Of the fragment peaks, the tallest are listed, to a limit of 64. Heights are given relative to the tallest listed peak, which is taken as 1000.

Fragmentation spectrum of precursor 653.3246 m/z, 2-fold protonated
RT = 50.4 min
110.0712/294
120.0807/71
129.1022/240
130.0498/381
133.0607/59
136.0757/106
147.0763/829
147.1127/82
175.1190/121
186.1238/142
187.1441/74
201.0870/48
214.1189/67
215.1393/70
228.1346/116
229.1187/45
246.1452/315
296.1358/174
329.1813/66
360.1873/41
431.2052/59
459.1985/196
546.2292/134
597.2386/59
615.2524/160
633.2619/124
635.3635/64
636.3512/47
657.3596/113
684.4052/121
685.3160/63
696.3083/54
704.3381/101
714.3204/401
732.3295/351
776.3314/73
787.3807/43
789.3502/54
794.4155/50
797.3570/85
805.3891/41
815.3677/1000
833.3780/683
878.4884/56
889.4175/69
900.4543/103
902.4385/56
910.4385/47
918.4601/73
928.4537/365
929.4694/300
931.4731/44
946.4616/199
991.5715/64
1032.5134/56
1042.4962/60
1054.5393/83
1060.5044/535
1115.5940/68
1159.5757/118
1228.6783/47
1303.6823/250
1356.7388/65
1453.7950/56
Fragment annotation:
immonium H 110.0712
y1-NH3 130.0498
immonium Y 136.0757
y1 147.0763
internal-NV-CO 186.1238
internal-TI-CO 187.1441
internal-NV 214.1189
internal-TI 215.1393
y2-H2O 228.1346
y2-NH3 229.1187
y2 246.1452
b3 296.1358
internal-TIN 329.1813
y3 360.1873
a4 431.2052
b4 459.1985
b5 546.2292
b6-H2O 615.2524
b6 633.2619
a7 704.3381
b7-H2O 714.3204
b7 732.3295
b8-H2O 815.3677
b8 833.3780
b9-H2O 928.4537
b9 946.4616
a10 1032.5134
b10-H2O 1042.4962
b10 1060.5044
b11 1159.5757
Interpretation: TGHYSSVTINVQ [very high]
Chemical formula: C56H88N16O20 | Monoisotopic mass: 1304.6361 Da | Intensity explained: 72% | Bond coverage: 9 of 11 | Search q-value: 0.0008 | Neutral mass: 1304.635 Da | Peptide ends: one end was not made by the enzyme | Order not shown by the fragments: T1-H3

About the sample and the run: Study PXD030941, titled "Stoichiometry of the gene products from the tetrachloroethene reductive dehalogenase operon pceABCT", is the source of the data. Proteolytic enzyme: trypsin. The experiment used Orbitrap Exploris 480 as its mass spectrometer.